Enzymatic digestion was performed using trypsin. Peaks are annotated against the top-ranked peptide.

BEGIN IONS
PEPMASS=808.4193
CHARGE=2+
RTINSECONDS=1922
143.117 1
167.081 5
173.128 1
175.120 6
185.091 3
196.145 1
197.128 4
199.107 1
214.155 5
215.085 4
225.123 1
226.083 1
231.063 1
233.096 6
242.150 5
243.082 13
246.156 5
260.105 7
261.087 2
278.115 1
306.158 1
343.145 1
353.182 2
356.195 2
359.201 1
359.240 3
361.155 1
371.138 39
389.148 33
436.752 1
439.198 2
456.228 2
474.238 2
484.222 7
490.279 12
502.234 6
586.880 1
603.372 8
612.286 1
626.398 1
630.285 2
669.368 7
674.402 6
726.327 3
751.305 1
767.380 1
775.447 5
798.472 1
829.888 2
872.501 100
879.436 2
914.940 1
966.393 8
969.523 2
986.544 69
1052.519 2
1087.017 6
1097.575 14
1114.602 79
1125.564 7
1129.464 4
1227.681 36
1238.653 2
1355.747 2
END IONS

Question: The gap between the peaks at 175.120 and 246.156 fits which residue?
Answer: Difference 71.036, in line with alanine (A) (residue mass 71.037).

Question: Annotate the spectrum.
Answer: y1 175.120, PT internal 199.107, QI-CO internal 214.155, a2 233.096, QI internal 242.150, b2-H2O 243.082, y2 246.156, MQ internal 260.105, b2 261.087, IQN internal 356.195, y3 359.240, a3 361.155, b3-H2O 371.138, b3 389.148, y8(2+) 436.752, a4 474.238, b4-H2O 484.222, y4 490.279, b4 502.234, y5 603.372, b5-H2O 612.286, b5 630.285, y12-H2O(2+) 669.368, y6 674.402, b6-H2O 726.327, y7 775.447, y8 872.501, y9-NH3 969.523, y9 986.544, y10-NH3 1097.575, y10 1114.602, y11 1227.681, y12 1355.747

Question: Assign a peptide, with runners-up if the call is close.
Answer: EMQIQNPTAIMIAR - 0.99